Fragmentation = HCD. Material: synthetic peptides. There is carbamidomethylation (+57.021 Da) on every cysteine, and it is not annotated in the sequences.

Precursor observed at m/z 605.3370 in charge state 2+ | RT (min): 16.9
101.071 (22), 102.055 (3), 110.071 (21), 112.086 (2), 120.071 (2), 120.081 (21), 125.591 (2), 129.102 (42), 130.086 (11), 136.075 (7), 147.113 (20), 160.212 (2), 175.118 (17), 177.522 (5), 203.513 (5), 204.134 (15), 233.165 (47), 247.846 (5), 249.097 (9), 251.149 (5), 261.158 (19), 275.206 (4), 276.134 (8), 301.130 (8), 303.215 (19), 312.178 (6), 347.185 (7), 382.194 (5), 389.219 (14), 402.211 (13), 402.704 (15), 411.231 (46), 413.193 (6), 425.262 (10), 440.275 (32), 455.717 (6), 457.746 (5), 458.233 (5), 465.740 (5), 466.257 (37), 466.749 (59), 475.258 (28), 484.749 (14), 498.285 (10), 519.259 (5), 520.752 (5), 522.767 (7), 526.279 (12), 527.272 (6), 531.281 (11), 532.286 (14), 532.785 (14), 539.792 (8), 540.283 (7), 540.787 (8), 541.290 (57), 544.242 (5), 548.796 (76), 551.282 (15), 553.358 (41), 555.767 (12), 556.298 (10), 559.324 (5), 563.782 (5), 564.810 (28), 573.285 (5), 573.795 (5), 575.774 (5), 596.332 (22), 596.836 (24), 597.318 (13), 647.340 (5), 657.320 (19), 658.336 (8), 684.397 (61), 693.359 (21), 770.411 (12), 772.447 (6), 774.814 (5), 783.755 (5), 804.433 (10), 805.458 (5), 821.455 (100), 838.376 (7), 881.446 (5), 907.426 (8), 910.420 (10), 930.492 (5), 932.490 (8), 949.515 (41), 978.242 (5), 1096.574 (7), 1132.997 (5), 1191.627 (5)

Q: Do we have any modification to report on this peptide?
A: No, none to report.

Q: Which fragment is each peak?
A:
147.113 y1 +K
303.215 y2 +R
440.275 y3 +H
553.358 y4 +L
684.397 y5 +M
821.455 y6 +H
411.231 y6^2+
949.515 y7 +Q
475.258 y7^2+
1096.574 y8 +F
548.796 y8^2+
261.158 b2 +IF
389.219 b3 +Q
526.279 b4 +H
657.320 b5 +M
770.411 b6 +L
532.286 b8^2+ +HR
129.102 y1-H2O
130.086 y1-NH3
804.433 y6-NH3
932.490 y7-NH3
466.749 y7-NH3^2+
540.283 y8-NH3^2+
233.165 a2
498.285 a4
596.332 precursor-H2O^2+
251.149 int LH
276.134 int FQ
382.194 int HML
413.193 int FQH
101.071 imm. Q
110.071 imm. H
112.086 imm. R-NH3
120.081 imm. F
532.785 b8^2+ isotope
540.787 y8-NH3^2+ isotope
596.836 precursor-H2O^2+ isotope

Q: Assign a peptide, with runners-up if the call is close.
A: IFQHMLHRK
Posterior probability: 99%